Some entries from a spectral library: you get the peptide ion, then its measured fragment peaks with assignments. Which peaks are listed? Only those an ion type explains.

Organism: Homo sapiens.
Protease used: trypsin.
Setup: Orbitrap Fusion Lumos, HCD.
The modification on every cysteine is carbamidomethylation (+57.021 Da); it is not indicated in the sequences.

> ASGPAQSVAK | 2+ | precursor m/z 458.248
101.072 : 2178 = immonium Q / 117.066 : 823 = int. SG-CO / 127.087 : 5820 = int. GP-CO / 129.103 : 10000 = y1-H2O / 130.087 : 2676 = y1-NH3 /
131.082 : 5088 = a2 / 141.066 : 2996 = b2-H2O / 141.103 : 762 = int. PA-CO / 145.061 : 678 = int. SG / 147.113 : 5845 = y1 /
155.082 : 4539 = int. GP / 159.077 : 4734 = b2 / 169.098 : 781 = int. PA / 198.088 : 2590 = b3-H2O / 218.151 : 3645 = y2 /
226.118 : 1587 = int. GPA / 297.157 : 2167 = int. PAQ / 317.219 : 746 = y3 / 350.704 : 6411 = y7++ / 379.215 : 1873 = y8++ /
404.252 : 3582 = y4 / 532.311 : 2866 = y5 / 603.348 : 7646 = y6 / 700.397 : 3223 = y7 / 757.418 : 4910 = y8 /
844.453 : 1892 = y9
Confidence in the match: 0.99